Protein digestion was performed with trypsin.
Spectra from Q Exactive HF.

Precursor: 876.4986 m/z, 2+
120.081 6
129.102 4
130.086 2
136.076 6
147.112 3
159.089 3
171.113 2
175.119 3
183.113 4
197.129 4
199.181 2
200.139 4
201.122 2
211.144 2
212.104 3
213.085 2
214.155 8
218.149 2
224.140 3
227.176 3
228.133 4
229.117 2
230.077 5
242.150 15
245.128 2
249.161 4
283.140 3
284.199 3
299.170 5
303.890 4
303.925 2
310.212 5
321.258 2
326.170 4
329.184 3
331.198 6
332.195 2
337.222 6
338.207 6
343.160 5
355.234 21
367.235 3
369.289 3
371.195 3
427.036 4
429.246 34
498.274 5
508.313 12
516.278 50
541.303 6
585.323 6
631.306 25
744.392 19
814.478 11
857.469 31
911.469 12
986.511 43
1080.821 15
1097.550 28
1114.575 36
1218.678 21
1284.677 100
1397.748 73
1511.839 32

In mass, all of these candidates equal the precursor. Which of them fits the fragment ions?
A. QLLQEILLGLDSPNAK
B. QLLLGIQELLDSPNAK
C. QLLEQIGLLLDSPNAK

Best fit: B
The number of matched b and y ions is 10 for A, 14 for B and 11 for C.

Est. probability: 99%
Annotation:
y1-H2O	129.102
y1-NH3	130.086
y1	147.112
int. LG	171.113
int. LL-CO	199.181
y2-H2O	200.139
y2-NH3	201.122
int. PN	212.104
a2	214.155
y2	218.149
b2-H2O	224.140
int. LL	227.176
int. LD	229.117
b2	242.150
int. PNA	283.140
int. LLG	284.199
int. GIQ	299.170
y3	332.195
b3-H2O	337.222
b3-NH3	338.207
b3	355.234
int. IQE	371.195
y4	429.246
y5-H2O	498.274
b5-NH3	508.313
y5	516.278
y6	631.306
y7	744.392
y8	857.469
y9	986.511
y10-NH3	1097.550
y10	1114.575
y12	1284.677
y13	1397.748